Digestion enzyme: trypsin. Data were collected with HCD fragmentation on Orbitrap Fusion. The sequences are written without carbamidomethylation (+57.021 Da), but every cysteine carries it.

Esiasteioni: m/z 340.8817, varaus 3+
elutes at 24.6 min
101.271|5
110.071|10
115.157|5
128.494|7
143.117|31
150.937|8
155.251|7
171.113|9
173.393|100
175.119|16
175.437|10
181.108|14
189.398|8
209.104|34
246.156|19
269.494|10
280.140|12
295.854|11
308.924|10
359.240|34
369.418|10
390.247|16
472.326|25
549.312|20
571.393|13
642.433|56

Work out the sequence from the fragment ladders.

The precursor, m/z 340.8817 with charge state 3+, has neutral mass 1019.623 Da.

Reading from the C-terminal end, the y series starts at water plus a proton (19.018):
y1 175.119: +156.101 = R
y2 246.156: +71.037 = A
y3 359.240: +113.084 = L/I
y4 472.326: +113.086 = L/I
y5 571.393: +99.067 = V
y6 642.433: +71.040 = A
Step from the last y ion to MH+: 378.20 = unidentified residues

b ions: N-terminus first, starting mass one proton (1.007):
b2 171.113: +170.106 = a gap consistent with A + V, or G + L/I
b(n) 549.312: +378.199 = unidentified residues

Joining the ladders at b 171.113 and y 642.433: 208.09 = a gap consistent with A + H

Combined: [gap 170.106][gap 208.09]AVLLAR. These steps give only the mass of each gap. Read L as L or I.

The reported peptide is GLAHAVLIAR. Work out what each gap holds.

The gap of 170.106 is GL, calculated 170.106.
The gap of 208.09 is AH, calculated 208.096.
Whole peptide: calculated 1019.624 Da, measured 1019.623.

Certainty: 99%
Assigned peaks: 110.071 = H immonium | 143.117 = a2+ | 171.113 = b2+ | 175.119 = y1+ | 181.108 = int AH-CO | 209.104 = int AH | 246.156 = y2+ | 280.140 = int AHA | 359.240 = y3+ | 390.247 = y7++ | 472.326 = y4+ | 549.312 = b6+ | 571.393 = y5+ | 642.433 = y6+